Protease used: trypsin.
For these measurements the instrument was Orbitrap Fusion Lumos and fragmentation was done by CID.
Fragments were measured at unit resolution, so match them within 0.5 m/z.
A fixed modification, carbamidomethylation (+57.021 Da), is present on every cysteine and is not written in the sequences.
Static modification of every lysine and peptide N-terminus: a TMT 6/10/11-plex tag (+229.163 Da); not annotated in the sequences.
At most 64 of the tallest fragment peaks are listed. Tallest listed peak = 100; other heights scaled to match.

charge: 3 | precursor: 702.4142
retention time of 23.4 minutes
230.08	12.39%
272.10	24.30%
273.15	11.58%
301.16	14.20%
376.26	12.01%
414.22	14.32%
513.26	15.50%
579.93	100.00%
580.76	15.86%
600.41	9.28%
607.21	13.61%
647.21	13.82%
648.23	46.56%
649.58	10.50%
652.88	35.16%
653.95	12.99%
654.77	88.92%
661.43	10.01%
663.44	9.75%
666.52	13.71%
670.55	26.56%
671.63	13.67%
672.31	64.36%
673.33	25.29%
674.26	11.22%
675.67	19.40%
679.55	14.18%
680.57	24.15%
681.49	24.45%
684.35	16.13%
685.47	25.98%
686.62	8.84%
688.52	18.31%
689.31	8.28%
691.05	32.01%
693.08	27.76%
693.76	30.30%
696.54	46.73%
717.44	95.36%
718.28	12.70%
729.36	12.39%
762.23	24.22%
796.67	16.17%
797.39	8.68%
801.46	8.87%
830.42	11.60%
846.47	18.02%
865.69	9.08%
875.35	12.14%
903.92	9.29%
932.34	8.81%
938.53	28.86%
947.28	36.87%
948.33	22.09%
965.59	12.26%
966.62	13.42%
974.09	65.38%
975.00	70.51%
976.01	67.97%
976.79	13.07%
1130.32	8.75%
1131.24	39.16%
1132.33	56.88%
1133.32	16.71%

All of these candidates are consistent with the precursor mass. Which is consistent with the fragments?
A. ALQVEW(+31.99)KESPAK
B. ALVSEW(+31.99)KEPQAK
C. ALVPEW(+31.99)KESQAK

ALVSEW(+31.99)KEPQAK, labeled B.

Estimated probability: 90%
Explained peaks: 301.16 -> b1 | 376.26 -> y1 | 414.22 -> b2 | 513.26 -> b3 | 579.93 -> y6 2+ | 600.41 -> b4 | 652.88 -> b7 2+ | 672.31 -> y4 | 673.33 -> y4 isotope | 696.54 -> prec-H2O 3+ | 717.44 -> b8 2+ | 729.36 -> b5 | 797.39 -> y9 2+ | 801.46 -> y5 | 830.42 -> b10 2+ | 846.47 -> y10 2+ | 865.69 -> b11 2+ | 947.28 -> b6 | 948.33 -> b6 isotope